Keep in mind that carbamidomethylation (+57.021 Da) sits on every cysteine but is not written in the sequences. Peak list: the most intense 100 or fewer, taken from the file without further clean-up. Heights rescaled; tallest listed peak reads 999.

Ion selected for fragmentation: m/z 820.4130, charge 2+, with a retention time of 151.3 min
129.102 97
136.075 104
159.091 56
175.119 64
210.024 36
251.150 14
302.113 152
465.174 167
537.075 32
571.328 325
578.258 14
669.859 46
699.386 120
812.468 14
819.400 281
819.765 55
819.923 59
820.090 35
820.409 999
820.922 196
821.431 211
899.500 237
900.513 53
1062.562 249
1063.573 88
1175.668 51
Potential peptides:
1. WDYLYSLQPGGGKR | weak
2. WDYLYSIQPGGGKR | weak
Observed mass: 1638.811 Da
What each peak is, assuming the first:
mz,ion
136.08,imm Y
159.09,imm W
175.12,y1
302.11,b2
465.17,b3
571.33,y6
578.26,b4
669.86,y12^2
699.39,y7
812.47,y8
820.41,prec^2
899.50,y9
1062.56,y10
1063.57,y10 iso1

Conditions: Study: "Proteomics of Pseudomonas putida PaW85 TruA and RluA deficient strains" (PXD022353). The sample analysed here came from Pseudomonas putida KT2440. Sample conditions: strain: PaW85 (KT2440 isogenic); material: whole cells; genotype: wild type; medium: M9 glucose + casamino acids; time: mid-log phase. Cleavage enzyme: trypsin. These spectra were measured on LTQ Orbitrap XL.